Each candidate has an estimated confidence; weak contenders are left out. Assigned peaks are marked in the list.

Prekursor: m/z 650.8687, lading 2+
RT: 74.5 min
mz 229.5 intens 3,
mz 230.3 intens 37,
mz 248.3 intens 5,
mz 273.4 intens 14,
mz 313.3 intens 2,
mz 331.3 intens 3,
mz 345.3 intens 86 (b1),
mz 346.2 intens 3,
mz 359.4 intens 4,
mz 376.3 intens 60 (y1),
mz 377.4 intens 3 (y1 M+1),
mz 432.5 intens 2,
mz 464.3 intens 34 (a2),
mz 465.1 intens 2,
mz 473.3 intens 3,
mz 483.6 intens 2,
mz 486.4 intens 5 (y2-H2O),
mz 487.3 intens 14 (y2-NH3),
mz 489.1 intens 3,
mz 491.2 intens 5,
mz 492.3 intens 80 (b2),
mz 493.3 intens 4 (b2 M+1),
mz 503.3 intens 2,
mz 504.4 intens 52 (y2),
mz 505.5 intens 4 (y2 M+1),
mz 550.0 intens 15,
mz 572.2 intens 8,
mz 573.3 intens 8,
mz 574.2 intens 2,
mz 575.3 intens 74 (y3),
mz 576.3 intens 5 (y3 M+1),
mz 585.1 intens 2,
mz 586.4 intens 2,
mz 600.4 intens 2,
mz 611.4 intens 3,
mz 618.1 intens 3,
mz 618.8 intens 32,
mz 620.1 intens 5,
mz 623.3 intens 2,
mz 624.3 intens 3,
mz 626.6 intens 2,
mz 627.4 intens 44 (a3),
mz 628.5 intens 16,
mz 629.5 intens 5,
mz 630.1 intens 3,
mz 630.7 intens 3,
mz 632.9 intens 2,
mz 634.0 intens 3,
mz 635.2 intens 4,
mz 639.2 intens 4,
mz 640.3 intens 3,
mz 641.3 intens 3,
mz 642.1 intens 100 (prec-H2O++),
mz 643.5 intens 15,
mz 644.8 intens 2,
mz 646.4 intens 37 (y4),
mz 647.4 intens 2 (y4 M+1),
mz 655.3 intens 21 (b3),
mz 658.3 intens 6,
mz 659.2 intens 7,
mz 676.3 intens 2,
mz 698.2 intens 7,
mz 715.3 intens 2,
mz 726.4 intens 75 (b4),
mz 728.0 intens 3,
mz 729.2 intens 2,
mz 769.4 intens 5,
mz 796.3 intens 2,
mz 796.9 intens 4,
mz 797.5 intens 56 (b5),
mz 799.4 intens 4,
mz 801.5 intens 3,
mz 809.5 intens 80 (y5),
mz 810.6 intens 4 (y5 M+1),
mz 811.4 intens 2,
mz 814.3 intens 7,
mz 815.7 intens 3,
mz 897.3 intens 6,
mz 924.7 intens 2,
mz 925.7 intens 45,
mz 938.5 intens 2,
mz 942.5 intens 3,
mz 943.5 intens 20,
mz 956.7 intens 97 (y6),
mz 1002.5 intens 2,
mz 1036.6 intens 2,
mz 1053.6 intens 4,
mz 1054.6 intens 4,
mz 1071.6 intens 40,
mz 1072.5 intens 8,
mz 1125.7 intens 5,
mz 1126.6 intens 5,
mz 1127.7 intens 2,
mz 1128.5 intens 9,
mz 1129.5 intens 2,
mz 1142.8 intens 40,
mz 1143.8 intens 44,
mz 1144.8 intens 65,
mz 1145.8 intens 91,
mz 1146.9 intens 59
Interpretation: [TMT6plex]-DFYAAQK[TMT6plex]
Estimated confidence: 99%
Formula: C55[13C]8H95N11[15N]2O16 | Calculated mass: 1299.7229 Da | Precursor mass error: -0.0 ppm | Cleavages seen: 6 of 6

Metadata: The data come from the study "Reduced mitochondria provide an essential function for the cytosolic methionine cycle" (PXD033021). The specimen is from Paratrimastix pyriformis. Sample details: material: cells; tmt channels: differential centrifugation subcellular fractions (LOPIT). Digestion enzyme: trypsin. The measurements used Orbitrap Fusion as the mass spectrometer and CID for fragmentation. Low-resolution MS/MS; allow 0.5 m/z on fragment masses.